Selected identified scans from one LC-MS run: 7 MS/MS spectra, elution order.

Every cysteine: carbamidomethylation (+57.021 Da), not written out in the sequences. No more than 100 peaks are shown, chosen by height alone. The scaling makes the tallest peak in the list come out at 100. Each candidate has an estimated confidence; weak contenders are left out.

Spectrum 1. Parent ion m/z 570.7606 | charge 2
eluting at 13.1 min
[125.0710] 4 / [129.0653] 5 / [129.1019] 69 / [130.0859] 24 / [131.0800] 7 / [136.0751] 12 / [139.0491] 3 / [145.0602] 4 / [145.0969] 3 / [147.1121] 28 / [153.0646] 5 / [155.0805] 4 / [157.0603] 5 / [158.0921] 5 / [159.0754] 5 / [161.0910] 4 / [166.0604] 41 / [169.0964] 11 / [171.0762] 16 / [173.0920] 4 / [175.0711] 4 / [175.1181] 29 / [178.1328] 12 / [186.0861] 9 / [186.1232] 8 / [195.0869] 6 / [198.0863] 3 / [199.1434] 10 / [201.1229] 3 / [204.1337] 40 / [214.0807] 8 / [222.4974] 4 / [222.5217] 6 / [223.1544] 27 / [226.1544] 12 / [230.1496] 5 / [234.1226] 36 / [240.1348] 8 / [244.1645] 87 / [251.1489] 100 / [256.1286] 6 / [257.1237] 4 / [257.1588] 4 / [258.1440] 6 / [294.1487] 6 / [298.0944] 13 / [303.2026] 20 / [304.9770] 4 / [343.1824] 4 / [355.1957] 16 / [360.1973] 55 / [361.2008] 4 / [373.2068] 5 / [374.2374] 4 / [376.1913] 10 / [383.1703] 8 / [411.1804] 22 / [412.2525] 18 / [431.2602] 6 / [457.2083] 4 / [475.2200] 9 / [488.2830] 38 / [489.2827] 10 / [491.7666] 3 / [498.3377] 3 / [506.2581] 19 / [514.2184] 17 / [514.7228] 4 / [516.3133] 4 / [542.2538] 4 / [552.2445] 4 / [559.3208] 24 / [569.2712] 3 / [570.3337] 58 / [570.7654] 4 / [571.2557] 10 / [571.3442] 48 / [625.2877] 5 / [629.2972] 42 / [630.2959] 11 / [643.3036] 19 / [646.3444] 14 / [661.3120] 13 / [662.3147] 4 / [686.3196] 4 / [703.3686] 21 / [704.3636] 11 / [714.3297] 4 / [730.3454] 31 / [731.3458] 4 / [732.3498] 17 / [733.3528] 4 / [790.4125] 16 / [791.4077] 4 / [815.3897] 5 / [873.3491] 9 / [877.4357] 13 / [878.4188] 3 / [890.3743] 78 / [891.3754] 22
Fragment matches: 175.1181 y1 +R, 360.1973 y3 +GQ, 475.2200 y4 +N[Deamidated], 629.2972 y6 +PG, 730.3454 y7 +T, 890.3743 y8 +C, 514.2184 y9 2+ +H, 251.1489 b2 +LH, 411.1804 b3 +C, 158.0921 y1-NH3, 873.3491 y8-NH3, 223.1544 a2, 570.7654 precursor 2+, 256.1286 int. TPG, 361.2008 y3 M+1, 514.7228 y9 2+ M+1, 630.2959 y6 M+1, 731.3458 y7 M+1, 891.3754 y8 M+1
Sequences that fit:
#1 LHCTPGN[Deamidated]GQR (0.98)
Intensity explained: 32% | From protein: 2',5'-phosphodiesterase 12 (Pde12, Q3TIU4) | Residues the ladder does not order: P5-G6, G8-Q9

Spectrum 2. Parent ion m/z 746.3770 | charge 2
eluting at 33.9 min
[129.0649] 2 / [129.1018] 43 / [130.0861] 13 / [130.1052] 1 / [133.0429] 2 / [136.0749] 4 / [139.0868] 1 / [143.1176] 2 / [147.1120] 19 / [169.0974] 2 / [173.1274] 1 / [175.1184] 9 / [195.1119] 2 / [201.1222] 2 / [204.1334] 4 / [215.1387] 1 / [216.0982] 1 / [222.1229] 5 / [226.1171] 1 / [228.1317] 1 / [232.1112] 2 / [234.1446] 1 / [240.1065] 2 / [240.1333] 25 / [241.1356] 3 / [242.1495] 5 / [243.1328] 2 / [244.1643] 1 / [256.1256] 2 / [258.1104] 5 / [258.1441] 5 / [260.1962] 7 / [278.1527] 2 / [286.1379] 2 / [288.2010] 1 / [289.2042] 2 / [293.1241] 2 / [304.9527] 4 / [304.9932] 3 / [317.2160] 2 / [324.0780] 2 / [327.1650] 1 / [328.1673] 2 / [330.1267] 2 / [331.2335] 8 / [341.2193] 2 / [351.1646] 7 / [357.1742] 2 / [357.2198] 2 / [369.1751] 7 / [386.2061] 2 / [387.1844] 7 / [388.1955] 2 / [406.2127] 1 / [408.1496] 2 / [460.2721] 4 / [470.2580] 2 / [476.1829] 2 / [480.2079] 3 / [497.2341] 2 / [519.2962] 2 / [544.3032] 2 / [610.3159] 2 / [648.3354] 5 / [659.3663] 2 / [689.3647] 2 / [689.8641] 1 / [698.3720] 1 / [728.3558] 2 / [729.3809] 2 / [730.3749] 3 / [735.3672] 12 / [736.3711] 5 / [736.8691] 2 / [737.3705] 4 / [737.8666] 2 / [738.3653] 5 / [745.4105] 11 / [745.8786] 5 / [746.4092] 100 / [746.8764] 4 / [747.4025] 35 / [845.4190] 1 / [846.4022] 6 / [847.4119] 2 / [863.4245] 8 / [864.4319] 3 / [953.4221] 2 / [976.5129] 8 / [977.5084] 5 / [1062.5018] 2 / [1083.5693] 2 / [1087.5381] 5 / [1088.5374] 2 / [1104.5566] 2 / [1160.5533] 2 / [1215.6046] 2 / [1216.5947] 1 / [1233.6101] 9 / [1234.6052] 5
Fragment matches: 147.1120 y1 +K, 260.1962 y2 +L, 331.2335 y3 +A, 460.2721 y4 +E, 648.3354 y6 +GM, 735.3672 y7 +S, 863.4245 y8 +Q, 976.5129 y9 +L, 1104.5566 y10 +Q, 1233.6101 y11 +E, 258.1441 b2 +EK, 387.1844 b3 +E, 129.1018 y1-H2O, 130.0861 y1-NH3, 845.4190 y8-H2O, 846.4022 y8-NH3, 1087.5381 y10-NH3, 1215.6046 y11-H2O, 240.1333 b2-H2O, 369.1751 b3-H2O, 497.2341 b4-H2O, 610.3159 b5-H2O, 738.3653 b6-H2O, 745.8786 precursor 2+, 216.0982 int. QS, 242.1495 int. QL, 130.1052 y1-H2O M+1, 241.1356 b2-H2O M+1, 736.3711 y7 M+1, 737.3705 y7 M+2, 847.4119 y8-NH3 M+1, 864.4319 y8 M+1, 977.5084 y9 M+1, 1088.5374 y10-NH3 M+1, 1234.6052 y11 M+1
Sequences that fit:
#1 EKEQLQSGMEALK selected as M+1 (0.99)
Intensity explained: 46% | From protein: Protein Daple (Ccdc88c, Q6VGS5) | Residues the ladder does not order: E1-K2, G8-M9

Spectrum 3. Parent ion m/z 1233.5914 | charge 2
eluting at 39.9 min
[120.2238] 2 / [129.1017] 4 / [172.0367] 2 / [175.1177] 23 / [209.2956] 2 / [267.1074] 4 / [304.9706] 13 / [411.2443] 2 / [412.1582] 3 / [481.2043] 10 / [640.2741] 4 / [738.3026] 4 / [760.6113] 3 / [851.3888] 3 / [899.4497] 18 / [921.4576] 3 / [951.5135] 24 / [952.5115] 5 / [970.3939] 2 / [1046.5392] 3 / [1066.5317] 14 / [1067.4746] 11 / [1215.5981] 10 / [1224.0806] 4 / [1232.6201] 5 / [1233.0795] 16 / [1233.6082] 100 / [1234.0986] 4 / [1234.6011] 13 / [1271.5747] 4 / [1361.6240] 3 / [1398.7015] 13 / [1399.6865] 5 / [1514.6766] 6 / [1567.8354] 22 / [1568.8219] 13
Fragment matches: 175.1177 y1 +R, 411.2443 y3 +VH, 951.5135 y9, 1066.5317 y10 +N[Deamidated], 1398.7015 y13 +GFK, 267.1074 b2 +HE, 481.2043 b4 +VD, 738.3026 b6 +QE, 851.3888 b7 +L, 1067.4746 b9 +TD, 1271.5747 b11 +GF, 1514.6766 b13 +KN[Deamidated], 1224.0806 precursor-H2O 2+, 952.5115 y9 M+1
Sequences that fit:
#1 HEVDQELTDGFKN[Deamidated]GQNAAVVHR selected as M+1 (0.90)
Intensity explained: 34% | From protein: Torsin-1A-interacting protein 1 (Tor1aip1, Q921T2) | Residues the ladder does not order: H1-E2, V3-D4, Q5-E6, T8-D9, G10-F11, G14-V19, V20-H21

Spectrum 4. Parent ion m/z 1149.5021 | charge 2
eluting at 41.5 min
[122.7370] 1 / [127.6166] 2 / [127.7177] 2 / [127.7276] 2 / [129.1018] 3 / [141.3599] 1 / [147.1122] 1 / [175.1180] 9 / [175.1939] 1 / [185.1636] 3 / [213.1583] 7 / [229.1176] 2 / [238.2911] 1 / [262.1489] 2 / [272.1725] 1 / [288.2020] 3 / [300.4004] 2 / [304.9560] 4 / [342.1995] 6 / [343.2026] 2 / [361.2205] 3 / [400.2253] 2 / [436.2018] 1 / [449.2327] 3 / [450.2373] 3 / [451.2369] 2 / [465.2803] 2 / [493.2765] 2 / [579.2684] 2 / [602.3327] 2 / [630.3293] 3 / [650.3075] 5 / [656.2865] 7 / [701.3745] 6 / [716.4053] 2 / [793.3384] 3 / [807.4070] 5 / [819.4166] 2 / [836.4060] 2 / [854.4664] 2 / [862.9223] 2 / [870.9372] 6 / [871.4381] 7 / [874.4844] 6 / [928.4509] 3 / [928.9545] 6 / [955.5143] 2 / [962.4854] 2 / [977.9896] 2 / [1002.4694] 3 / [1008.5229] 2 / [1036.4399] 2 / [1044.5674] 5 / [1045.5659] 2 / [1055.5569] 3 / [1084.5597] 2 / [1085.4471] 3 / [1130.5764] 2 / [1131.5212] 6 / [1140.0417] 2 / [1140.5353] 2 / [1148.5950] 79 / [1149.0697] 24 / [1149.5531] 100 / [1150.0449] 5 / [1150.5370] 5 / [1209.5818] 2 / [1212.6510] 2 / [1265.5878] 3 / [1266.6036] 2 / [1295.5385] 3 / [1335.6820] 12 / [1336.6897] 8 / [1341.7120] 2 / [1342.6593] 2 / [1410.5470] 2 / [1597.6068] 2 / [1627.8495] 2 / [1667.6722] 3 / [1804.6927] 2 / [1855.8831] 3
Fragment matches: 147.1122 y1 +K, 436.2018 y4 +SSD, 656.2865 y6 +GY, 793.3384 y7 +H, 1036.4399 y9 +GW, 1295.5385 y12 +SGD, 1410.5470 y13 +D, 1667.6722 y15 +AW, 1804.6927 y16 +H, 493.2765 b4, 630.3293 b5 +H, 701.3745 b6 +A, 1002.4694 b8 +WD, 129.1018 y1-H2O, 465.2803 a4
Sequences that fit:
#1 LLEHHAWDSGDGWHGYSSDK selected as M+1 (0.99)
Intensity explained: 10% | From protein: Scaffold attachment factor B2 (Safb2, Q80YR5) | Residues the ladder does not order: L1-H4, S9-D11, G12-W13, G15-Y16, S17-D19

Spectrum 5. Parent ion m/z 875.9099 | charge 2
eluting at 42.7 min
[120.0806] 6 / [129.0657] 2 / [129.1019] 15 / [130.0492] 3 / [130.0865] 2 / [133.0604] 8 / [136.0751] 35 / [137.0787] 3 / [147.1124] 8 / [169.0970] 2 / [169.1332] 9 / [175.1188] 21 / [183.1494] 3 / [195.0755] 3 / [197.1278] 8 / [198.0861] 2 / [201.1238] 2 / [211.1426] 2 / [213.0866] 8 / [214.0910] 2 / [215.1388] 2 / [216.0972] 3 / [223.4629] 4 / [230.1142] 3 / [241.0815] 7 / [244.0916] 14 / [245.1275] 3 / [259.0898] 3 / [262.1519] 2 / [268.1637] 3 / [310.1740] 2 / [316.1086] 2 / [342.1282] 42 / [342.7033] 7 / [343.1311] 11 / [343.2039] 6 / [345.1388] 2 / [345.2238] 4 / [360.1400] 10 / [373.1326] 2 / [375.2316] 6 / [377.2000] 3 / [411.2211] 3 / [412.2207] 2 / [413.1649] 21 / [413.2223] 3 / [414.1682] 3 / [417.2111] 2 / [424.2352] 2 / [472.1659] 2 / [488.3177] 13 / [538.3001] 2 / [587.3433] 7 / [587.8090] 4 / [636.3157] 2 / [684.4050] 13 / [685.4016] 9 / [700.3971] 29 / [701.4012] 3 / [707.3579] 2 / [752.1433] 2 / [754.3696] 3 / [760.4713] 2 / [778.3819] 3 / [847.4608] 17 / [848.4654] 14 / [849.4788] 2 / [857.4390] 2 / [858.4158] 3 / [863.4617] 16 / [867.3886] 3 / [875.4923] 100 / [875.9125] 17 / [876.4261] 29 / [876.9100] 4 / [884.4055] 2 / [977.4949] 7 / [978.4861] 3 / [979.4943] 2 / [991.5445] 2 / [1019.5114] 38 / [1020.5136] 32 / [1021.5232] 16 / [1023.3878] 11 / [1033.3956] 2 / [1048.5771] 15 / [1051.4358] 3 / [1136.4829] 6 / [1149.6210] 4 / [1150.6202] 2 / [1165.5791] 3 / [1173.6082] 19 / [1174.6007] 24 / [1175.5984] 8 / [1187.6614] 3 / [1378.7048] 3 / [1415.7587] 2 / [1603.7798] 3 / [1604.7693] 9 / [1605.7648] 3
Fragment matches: 175.1188 y1 +R, 262.1519 y2 +S, 375.2316 y3 +I, 488.3177 y4 +I, 700.3971 y6 +PD, 863.4617 y7 +Y, 991.5445 y8 +K, 1048.5771 y9 +G, 1149.6210 y10 +T, 1378.7048 y12 +DN, 754.3696 y13 2+ +E, 244.0916 b2 +N[Deamidated]Q, 373.1326 b3 +E, 1051.4358 b9, 245.1275 y2-NH3, 216.0972 a2, 345.1388 a3, 867.3886 precursor-NH3 2+, 875.9125 precursor 2+, 136.0751 Y immonium, 137.0787 Y immonium M+1, 701.4012 y6 M+1, 1150.6202 y10 M+1
Sequences that fit:
#1 N[Deamidated]QEDNTGKYPDIISR (0.95)
Intensity explained: 24% | From protein: DNA ligase 1 (Lig1, P37913) | Residues the ladder does not order: N1-Q2, D4-N5, P10-D11

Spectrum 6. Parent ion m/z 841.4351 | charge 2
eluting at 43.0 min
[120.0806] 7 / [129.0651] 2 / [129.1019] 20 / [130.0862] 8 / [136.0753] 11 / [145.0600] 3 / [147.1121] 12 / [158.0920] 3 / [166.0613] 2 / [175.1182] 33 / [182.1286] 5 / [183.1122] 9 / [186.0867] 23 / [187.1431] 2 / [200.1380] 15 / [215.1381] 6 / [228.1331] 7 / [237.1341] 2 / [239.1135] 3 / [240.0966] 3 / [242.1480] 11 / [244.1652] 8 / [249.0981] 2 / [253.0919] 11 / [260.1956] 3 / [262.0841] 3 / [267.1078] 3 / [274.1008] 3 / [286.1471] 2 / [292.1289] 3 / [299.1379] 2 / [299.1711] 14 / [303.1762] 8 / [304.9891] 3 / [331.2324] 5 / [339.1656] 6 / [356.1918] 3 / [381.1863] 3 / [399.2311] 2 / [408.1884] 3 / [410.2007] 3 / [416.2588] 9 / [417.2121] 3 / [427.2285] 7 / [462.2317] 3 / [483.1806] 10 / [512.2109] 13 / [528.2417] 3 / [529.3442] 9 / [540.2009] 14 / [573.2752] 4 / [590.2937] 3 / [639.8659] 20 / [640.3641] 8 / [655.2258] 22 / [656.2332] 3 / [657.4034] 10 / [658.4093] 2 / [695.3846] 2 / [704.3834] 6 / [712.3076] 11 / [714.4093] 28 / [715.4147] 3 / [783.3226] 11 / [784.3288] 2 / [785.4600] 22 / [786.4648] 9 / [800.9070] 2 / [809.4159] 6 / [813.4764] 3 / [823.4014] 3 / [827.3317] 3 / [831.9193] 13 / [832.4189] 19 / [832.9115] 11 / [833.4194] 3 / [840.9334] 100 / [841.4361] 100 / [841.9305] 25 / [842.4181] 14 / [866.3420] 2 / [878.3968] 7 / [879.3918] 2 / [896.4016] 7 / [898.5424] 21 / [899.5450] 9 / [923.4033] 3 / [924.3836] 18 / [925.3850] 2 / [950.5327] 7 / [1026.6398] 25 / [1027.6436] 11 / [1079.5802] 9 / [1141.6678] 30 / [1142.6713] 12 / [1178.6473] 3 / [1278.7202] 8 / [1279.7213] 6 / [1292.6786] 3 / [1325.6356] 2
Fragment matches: 175.1182 y1 +R, 303.1762 y2 +Q, 416.2588 y3 +L, 529.3442 y4 +L, 657.4034 y5 +Q, 785.4600 y6 +Q, 898.5424 y7 +L, 1026.6398 y8 +K, 1141.6678 y9 +D, 1278.7202 y10 +H, 639.8659 y10 2+, 704.3834 y11 2+ +E, 145.0600 b2 +SG, 274.1008 b3 +E, 540.2009 b5 +EH, 655.2258 b6 +D, 783.3226 b7 +K, 896.4016 b8 +L, 158.0920 y1-NH3, 286.1471 y2-NH3, 399.2311 y3-NH3, 695.3846 y11-H2O 2+, 878.3968 b8-H2O, 512.2109 a5, 831.9193 precursor-H2O 2+, 832.4189 precursor-NH3 2+, 840.9334 precursor 2+, 239.1135 int. EH-CO, 242.1480 int. LQ, 249.0981 int. EH-H2O, 253.0919 int. HD, 267.1078 int. EH, 381.1863 int. HDK, 640.3641 y10 2+ M+1, 656.2332 b6 M+1, 658.4093 y5 M+1, 784.3288 b7 M+1, 786.4648 y6 M+1, 841.4361 precursor 2+ M+1, 841.9305 precursor 2+ M+2, 899.5450 y7 M+1, 1027.6436 y8 M+1, 1142.6713 y9 M+1, 1279.7213 y10 M+1
Sequences that fit:
#1 SGEEHDKLQQLLQR selected as M+1 (0.99)
Intensity explained: 64% | From protein: rRNA biogenesis protein RRP36 (Rrp36, A0A3B2WB30) | Residues the ladder does not order: S1-G2

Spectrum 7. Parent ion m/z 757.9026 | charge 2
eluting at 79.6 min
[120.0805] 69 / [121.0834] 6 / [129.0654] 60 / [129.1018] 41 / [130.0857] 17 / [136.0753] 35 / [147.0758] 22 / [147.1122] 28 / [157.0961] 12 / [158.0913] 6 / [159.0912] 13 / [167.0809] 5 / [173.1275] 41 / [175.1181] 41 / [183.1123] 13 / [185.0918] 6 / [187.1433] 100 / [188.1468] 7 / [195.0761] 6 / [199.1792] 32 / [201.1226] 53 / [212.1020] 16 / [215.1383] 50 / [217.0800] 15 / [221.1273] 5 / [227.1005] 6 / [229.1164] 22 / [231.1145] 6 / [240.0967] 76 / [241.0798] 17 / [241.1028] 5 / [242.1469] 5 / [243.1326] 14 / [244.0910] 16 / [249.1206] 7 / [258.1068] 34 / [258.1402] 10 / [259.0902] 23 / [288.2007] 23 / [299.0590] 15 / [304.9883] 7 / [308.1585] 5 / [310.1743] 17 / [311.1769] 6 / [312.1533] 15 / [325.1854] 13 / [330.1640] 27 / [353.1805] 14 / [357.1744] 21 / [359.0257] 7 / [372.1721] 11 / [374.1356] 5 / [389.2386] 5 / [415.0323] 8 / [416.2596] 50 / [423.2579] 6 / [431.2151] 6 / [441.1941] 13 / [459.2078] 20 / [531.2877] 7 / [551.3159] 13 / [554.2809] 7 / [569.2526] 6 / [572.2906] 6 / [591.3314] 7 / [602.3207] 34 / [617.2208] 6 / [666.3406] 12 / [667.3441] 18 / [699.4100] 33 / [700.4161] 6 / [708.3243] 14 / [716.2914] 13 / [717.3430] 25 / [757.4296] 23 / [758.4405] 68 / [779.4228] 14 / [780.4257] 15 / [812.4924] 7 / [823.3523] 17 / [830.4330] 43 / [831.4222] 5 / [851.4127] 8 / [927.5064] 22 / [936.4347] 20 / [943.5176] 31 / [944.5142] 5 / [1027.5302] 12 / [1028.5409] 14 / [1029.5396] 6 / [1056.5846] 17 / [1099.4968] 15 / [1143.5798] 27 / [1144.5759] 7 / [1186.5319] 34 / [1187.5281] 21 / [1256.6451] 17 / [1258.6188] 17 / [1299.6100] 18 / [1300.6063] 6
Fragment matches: 175.1181 y1 +R, 288.2007 y2 +L, 416.2596 y3 +Q, 531.2877 y4 +N[Deamidated], 602.3207 y5 +A, 717.3430 y6 +D, 830.4330 y7 +L, 943.5176 y8 +L, 201.1226 b2 +SL, 330.1640 b3 +E, 459.2078 b4 +E, 572.2906 b5 +L, 158.0913 y1-NH3, 183.1123 b2-H2O, 312.1533 b3-H2O, 441.1941 b4-H2O, 554.2809 b5-H2O, 173.1275 a2, 431.2151 a4, 357.1744 int. N[Deamidated]QL, 372.1721 int. LEE, 944.5142 y8 M+1
Sequences that fit:
#1 SLEELLLDAN[Deamidated]QLR (0.99)
Intensity explained: 26% | Residues the ladder does not order: S1-L2

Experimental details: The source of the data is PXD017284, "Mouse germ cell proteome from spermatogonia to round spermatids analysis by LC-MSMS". Sampled organism(s): Mus musculus. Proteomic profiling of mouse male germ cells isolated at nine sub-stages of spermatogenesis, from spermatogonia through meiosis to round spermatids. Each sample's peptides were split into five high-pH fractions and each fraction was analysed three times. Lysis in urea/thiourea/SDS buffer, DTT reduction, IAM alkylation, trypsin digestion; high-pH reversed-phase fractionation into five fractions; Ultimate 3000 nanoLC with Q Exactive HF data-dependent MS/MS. The sample: material: male germ cells; fraction: fraction 1. The protease used was trypsin. Recorded with HCD fragmentation (instrument: Q Exactive HF).